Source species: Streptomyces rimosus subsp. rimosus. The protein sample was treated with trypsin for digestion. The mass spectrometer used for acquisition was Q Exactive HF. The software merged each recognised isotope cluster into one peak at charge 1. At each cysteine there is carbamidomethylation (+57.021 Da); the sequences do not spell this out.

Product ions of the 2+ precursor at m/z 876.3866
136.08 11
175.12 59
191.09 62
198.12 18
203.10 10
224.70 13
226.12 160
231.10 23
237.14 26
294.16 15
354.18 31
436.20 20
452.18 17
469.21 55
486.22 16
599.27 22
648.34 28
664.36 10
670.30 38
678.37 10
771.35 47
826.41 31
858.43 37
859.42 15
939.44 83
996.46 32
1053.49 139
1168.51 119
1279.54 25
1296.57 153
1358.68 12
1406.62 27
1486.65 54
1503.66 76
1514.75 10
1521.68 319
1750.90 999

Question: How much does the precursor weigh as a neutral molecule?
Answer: 1750.759 Da, the result of (m/z minus 1.00728) times 2.

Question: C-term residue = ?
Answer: Arginine, R.

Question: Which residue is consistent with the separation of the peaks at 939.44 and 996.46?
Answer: Subtraction gives 57.02, which matches the residue mass of glycine (G) (57.02).

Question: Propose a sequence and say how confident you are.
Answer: {"TEPQQDGGPATAYTCR": "confident"}

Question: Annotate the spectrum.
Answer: 136.08 [immonium Y] | 175.12 [y1] | 198.12 [PQ-28 internal] | 203.10 [a2] | 226.12 [PQ internal] | 231.10 [b2] | 354.18 [PQQ internal] | 436.20 [y3] | 469.21 [PQQD internal] | 599.27 [y4] | 670.30 [y5] | 771.35 [y6] | 939.44 [y8] | 996.46 [y9] | 1053.49 [y10] | 1168.51 [y11] | 1279.54 [y12-17] | 1296.57 [y12] | 1406.62 [y13-18] | 1503.66 [y14-18] | 1521.68 [y14]

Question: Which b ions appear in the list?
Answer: b2.

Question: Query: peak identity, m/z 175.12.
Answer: The ion y1 gives the peak at m/z 175.12; it corresponds to the last residue (R), charge 1+.